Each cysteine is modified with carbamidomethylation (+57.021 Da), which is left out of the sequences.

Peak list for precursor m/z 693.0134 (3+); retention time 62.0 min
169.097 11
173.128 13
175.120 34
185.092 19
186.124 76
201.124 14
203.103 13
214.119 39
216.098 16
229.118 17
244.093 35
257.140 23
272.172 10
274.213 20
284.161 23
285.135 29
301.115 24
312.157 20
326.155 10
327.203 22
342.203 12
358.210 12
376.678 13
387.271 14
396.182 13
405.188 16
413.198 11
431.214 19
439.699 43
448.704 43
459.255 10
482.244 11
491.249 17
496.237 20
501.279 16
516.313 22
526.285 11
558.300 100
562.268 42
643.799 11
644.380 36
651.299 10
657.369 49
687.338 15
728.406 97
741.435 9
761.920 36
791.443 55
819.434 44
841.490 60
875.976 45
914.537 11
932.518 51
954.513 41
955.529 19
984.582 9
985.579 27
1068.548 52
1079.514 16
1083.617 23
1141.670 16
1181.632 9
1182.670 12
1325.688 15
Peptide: HFQTHTGSINYFQEVLR
Confidence: firm
Molecular formula: C94H137N27O27
Calculated mass: 2076.0177 Da
Backbone bonds with an ion: 13 of 16
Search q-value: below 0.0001
Protein: Uncharacterized protein (MXAN_0790, Q1DE70)
Residues: 209-225
Organism: Myxococcus xanthus
Measured neutral mass: 2076.018 Da
Order not shown by the fragments: H1-F2, T4-H5, V15-L16
Annotated peaks:
175.120  y1
257.140  a2
285.135  b2
326.155  b5^2
342.203  int(EVL)
376.678  b6^2
387.271  y3
396.182  b7-18^2
405.188  b7^2
413.198  b3
439.699  b8-18^2
448.704  b8^2
516.313  y4
562.268  b10^2
643.799  b11^2
644.380  y5
651.299  b5
687.338  p-17^3
791.443  y6
954.513  y7
1068.548  y8
1181.632  y9
1325.688  y11

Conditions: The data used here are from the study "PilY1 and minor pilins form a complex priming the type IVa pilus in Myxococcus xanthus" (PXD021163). Species sampled: Myxococcus xanthus DK 1622. The proteins underwent trypsin digestion. Acquisition instrument: Q Exactive.